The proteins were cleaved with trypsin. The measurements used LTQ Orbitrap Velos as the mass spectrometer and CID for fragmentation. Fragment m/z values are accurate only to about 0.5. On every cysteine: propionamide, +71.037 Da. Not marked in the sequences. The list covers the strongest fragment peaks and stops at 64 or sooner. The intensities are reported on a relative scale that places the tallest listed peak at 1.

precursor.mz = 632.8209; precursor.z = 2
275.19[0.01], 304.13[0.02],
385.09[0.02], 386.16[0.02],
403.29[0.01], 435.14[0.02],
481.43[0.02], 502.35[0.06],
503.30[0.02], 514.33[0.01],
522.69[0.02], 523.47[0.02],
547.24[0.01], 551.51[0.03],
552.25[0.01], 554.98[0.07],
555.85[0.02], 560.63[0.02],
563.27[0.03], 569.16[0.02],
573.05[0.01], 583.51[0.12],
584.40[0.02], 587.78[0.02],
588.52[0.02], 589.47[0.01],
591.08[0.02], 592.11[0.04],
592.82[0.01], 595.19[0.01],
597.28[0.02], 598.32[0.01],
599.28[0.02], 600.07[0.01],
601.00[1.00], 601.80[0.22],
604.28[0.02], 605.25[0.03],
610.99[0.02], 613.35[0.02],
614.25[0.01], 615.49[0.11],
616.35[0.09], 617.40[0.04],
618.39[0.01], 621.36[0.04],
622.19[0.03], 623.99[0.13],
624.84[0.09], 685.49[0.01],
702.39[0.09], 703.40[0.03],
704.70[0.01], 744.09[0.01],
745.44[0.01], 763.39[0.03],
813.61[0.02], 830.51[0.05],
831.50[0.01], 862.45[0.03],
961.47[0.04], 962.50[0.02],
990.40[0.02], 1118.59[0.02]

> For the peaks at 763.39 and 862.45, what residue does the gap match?
The gap equals 99.06 and corresponds to valine (V), which has a residue mass of 99.07.

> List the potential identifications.
VGM(ox)MQAEVQKK, probability 0.98

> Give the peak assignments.
481.43: y8++ | 502.35: y4 | 503.30: y4 13C | 554.98: y9++ | 563.27: b5 | 583.51: y10++ | 613.35: y5-H2O | 623.99: parent-H2O++ | 702.39: y6 | 703.40: y6 13C | 763.39: b7 | 830.51: y7 | 831.50: y7 13C | 862.45: b8 | 961.47: y8 | 990.40: b9

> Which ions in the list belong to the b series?
b5, b7, b8 and b9.

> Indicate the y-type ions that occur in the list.
y4, y6, y7, y8, y9 and y10.

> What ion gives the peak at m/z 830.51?
The annotation at m/z 830.51 is y7, which stands for the last 7 residues (QAEVQKK), charge 1+.